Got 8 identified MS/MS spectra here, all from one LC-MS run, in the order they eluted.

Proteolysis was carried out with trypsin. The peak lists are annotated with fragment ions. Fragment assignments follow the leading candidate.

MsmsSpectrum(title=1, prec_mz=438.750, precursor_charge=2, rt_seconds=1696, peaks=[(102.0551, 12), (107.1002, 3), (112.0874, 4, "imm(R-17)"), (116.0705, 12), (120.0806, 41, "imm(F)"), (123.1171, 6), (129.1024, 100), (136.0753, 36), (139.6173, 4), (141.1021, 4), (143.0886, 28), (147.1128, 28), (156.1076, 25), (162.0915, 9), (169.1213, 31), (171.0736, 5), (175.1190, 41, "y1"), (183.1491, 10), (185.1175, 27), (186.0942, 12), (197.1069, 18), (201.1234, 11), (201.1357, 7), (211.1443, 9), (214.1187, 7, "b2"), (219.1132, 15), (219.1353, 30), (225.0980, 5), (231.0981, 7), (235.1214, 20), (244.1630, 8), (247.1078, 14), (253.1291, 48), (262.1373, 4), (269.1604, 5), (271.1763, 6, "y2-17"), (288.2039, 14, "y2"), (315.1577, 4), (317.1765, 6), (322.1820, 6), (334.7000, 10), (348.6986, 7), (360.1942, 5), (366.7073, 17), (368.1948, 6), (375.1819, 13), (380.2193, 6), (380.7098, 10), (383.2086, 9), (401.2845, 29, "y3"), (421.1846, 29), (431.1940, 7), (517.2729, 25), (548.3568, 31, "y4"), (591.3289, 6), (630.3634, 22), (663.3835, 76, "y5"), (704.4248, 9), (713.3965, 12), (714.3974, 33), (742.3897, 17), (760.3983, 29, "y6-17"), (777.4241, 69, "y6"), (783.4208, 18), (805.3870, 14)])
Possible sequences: {"VNDFIIR": "98%"}
Chemical formula: C40H65N11O11
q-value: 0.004

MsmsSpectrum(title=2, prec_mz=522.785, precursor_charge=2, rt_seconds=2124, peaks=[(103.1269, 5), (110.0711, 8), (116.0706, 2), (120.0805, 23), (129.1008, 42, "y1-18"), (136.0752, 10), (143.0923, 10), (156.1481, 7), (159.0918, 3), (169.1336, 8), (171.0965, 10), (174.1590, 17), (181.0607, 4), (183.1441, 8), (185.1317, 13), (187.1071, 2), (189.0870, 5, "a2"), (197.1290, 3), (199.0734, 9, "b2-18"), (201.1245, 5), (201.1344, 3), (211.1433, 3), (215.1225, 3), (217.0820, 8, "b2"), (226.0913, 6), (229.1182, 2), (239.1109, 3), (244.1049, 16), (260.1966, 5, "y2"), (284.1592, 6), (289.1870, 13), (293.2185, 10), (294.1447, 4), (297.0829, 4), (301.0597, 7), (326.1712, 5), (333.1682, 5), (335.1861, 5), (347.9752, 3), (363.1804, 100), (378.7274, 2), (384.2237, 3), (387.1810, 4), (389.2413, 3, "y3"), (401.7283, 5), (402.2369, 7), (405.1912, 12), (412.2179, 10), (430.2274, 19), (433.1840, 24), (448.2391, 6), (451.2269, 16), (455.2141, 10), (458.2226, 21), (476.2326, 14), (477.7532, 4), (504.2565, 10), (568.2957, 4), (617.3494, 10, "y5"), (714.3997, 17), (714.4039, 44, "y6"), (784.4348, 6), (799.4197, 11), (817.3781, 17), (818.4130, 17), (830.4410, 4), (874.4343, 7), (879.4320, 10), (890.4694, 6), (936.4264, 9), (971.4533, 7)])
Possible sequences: {"ESLPLDELK isolated at M+1": "90%"}
Chemical formula: C46H78N10O17
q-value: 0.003

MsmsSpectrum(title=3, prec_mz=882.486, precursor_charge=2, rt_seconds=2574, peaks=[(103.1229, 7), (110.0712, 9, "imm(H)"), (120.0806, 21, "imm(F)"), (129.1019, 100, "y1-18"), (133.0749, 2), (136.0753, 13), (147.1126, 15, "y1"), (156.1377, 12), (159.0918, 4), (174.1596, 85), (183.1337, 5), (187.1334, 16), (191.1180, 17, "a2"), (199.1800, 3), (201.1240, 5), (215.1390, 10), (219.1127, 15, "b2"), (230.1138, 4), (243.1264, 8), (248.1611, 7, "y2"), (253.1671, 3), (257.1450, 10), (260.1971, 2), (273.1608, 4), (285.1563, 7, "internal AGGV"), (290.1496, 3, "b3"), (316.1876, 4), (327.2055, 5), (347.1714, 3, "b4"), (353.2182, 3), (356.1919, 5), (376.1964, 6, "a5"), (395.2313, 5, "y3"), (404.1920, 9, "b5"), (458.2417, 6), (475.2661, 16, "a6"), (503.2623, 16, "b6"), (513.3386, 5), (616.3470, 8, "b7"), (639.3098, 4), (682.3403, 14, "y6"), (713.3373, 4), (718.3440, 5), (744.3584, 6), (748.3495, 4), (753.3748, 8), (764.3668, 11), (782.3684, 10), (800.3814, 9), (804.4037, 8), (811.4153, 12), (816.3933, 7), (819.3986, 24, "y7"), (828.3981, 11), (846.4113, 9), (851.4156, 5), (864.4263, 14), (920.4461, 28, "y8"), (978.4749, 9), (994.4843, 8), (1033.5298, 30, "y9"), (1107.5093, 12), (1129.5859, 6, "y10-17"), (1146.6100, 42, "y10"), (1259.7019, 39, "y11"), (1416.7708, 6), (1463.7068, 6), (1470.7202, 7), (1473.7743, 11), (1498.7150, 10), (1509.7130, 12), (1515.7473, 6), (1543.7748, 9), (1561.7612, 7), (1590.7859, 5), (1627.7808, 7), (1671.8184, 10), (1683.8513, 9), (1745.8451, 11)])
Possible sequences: {"AFAGGVIIITHSAEFTK isolated at M+2": "99%"}
Chemical formula: C82H128N20O23
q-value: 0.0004

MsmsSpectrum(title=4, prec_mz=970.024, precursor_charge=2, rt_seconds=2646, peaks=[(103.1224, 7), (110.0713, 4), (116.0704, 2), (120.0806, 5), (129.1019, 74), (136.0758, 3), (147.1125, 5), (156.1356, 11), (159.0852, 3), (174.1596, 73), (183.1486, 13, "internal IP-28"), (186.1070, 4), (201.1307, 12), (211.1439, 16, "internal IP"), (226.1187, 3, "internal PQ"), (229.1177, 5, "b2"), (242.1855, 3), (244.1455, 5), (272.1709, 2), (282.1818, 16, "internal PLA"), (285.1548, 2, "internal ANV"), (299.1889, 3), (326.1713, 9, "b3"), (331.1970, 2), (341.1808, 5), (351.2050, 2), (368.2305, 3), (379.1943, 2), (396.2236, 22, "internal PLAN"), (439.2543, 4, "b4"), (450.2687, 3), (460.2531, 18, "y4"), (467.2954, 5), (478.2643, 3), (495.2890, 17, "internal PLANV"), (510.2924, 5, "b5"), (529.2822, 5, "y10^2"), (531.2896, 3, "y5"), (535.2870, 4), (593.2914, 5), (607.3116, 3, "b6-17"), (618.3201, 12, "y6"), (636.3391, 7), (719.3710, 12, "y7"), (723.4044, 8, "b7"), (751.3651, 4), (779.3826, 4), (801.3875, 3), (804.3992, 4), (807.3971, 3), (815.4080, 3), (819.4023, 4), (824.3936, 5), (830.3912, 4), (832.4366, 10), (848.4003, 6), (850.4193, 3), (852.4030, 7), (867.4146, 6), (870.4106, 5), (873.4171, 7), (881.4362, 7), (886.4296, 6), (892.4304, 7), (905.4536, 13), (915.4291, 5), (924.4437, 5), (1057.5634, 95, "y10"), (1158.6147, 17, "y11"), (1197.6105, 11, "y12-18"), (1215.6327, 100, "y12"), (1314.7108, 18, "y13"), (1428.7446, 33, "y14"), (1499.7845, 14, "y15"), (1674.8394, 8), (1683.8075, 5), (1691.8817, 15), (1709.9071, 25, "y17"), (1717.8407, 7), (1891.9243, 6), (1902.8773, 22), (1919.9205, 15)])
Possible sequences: {"DIPLANVGTPQLTSAPTSR isolated at M+1": "99%"}
Chemical formula: C83H140N24O29
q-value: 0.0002

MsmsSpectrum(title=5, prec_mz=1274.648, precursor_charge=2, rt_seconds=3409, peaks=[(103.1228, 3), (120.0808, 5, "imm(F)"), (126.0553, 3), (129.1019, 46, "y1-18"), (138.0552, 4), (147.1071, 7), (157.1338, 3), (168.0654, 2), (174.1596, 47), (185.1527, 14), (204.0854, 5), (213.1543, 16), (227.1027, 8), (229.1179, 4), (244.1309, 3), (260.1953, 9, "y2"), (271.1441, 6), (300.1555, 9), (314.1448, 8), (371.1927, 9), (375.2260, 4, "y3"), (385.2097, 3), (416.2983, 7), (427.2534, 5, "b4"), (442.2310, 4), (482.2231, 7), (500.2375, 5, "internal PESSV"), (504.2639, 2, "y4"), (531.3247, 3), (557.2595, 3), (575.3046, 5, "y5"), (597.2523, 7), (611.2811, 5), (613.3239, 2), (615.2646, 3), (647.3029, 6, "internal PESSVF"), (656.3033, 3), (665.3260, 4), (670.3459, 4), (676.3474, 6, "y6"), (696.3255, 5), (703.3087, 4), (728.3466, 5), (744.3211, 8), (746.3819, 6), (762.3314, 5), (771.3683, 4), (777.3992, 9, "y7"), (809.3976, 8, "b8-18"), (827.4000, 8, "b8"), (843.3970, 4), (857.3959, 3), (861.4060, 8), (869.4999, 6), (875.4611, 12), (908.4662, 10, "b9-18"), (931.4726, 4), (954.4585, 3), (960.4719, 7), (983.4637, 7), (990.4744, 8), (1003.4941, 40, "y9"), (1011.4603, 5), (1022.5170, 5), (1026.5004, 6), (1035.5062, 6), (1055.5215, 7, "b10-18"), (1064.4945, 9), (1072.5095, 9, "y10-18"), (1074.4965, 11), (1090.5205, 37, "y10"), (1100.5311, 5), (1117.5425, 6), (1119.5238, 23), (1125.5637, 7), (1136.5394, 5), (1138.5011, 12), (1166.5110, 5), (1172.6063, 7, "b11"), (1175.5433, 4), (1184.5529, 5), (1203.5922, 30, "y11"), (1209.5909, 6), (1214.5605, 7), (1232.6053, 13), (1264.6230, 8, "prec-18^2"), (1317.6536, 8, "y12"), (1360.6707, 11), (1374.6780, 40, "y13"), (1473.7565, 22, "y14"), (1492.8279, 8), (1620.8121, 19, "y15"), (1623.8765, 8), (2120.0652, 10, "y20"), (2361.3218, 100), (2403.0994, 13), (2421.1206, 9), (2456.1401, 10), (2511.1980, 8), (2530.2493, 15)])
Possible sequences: {"IVVDPESSVFVGNLSPETTAEDLK isolated at M+2": "99%"}
Chemical formula: C112H180N26O41
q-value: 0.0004

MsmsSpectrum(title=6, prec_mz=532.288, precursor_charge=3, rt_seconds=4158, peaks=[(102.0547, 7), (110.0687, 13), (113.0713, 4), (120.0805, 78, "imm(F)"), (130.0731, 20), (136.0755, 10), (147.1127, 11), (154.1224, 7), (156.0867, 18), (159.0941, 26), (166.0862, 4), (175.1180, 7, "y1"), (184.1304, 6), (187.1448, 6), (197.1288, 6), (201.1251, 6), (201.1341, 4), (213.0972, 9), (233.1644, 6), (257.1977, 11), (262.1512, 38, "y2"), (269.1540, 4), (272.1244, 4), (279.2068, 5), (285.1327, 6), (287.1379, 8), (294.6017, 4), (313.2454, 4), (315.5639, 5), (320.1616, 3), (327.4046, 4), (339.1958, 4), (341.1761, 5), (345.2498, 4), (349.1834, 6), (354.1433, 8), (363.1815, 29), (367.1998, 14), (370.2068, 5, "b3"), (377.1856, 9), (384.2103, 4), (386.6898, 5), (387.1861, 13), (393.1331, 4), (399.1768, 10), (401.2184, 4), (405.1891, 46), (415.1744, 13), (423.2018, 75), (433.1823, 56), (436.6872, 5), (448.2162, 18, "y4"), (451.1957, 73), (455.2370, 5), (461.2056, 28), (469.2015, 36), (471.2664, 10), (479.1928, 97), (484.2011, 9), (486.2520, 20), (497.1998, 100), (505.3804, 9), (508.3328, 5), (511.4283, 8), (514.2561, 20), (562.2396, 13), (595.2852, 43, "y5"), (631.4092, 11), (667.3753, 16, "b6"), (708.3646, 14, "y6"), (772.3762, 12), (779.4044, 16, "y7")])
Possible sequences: {"QQLTPVFALFADSR isolated at M+2": "99%"}
Chemical formula: C73H113N19O21
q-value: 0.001

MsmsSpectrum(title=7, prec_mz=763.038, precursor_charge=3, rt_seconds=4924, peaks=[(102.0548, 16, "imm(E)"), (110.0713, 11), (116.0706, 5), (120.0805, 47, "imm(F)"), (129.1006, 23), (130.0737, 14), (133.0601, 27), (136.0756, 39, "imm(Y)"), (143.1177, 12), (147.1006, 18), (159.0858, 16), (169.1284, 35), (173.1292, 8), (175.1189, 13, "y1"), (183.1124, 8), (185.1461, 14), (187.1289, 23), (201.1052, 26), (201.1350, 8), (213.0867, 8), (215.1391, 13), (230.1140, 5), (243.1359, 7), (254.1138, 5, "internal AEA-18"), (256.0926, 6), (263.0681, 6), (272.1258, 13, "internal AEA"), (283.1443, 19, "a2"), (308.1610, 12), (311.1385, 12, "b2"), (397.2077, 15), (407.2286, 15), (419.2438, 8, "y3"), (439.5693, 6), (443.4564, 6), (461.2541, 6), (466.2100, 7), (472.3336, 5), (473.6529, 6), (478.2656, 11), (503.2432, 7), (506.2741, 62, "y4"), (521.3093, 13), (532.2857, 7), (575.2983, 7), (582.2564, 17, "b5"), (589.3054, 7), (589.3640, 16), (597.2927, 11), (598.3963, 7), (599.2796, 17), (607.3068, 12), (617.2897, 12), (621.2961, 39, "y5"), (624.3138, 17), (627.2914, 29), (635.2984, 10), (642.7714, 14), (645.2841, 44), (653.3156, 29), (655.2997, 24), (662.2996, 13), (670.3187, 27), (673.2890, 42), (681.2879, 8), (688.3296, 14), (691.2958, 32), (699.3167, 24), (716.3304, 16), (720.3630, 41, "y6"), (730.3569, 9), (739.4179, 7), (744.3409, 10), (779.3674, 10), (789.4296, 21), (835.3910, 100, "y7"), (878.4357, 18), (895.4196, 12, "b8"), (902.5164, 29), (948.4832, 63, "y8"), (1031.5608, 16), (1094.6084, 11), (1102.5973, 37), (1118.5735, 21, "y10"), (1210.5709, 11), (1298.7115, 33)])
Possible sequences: {"YFAEAIAEASDGLLDVDSPFR isolated at M+1": "99%"}
Chemical formula: C103H152N24O35
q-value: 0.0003

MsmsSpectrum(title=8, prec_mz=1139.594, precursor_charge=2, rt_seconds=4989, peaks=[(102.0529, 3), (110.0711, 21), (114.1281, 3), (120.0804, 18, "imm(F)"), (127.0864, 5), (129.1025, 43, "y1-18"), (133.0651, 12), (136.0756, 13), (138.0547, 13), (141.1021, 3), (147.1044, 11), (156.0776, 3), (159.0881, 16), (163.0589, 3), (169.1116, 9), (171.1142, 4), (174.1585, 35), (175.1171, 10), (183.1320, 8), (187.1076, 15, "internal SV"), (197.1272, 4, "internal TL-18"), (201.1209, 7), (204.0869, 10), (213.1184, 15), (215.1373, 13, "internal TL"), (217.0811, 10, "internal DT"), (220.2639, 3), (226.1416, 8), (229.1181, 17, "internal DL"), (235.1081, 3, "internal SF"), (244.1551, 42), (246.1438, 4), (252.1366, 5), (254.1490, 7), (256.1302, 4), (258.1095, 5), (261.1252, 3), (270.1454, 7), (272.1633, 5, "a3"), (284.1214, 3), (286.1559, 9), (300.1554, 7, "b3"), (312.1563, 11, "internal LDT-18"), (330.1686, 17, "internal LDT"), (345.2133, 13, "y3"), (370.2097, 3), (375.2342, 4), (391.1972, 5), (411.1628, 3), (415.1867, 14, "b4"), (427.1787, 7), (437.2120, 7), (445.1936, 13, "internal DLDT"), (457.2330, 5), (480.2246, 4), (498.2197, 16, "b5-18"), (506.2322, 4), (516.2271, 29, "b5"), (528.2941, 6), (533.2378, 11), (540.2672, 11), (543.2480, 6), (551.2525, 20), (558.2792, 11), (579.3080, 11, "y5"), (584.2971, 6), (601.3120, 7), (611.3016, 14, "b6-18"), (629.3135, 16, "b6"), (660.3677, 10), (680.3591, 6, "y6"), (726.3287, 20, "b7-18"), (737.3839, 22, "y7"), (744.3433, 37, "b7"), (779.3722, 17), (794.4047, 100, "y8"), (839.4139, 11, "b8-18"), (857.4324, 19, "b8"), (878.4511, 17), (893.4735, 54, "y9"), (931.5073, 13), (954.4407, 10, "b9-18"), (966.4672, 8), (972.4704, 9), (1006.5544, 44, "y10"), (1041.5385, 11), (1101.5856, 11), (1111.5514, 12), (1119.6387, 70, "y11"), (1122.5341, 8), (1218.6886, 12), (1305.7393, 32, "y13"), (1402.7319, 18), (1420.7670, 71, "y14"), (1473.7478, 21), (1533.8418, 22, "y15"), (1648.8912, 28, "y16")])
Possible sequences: {"ADLDTLDIDSVLLVGGTSFTPK isolated at M+1": "99%"}
Chemical formula: C101H165N23O36
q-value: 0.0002